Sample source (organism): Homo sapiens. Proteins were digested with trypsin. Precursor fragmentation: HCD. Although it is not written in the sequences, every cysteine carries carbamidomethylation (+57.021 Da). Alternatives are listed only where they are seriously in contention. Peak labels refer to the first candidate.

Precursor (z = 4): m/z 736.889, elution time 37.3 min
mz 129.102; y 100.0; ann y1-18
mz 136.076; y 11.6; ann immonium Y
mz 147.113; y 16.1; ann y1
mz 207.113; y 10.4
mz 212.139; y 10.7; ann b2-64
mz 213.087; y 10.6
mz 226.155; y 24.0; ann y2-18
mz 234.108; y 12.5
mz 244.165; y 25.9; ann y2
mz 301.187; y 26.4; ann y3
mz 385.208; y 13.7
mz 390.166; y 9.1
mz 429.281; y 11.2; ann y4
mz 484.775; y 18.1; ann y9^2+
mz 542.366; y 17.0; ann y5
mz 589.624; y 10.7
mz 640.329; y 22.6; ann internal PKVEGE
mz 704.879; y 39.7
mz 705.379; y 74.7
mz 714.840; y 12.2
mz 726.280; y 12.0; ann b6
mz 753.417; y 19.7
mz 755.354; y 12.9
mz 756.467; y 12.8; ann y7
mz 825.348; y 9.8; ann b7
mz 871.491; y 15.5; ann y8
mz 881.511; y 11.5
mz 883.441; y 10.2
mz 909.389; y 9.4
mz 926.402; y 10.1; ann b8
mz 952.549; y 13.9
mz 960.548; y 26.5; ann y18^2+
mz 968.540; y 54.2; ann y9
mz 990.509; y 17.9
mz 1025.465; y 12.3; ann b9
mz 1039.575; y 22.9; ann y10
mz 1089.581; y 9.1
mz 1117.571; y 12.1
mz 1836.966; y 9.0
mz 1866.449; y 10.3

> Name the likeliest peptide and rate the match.
M(ox)KGDYDVTVPKVEGEIKAPDVDIKGPK
ID confidence: very high, 99%

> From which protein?
Neuroblast differentiation-associated protein AHNAK (AHNAK, Q09666), residues 1465 to 1491.

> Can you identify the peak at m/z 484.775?
m/z 484.775 is due to y9^2+, that is, the last 9 residues (PDVDIKGPK), charge 2+.

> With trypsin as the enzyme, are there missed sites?
It contains 4, located after K2, K11, K17 and K24.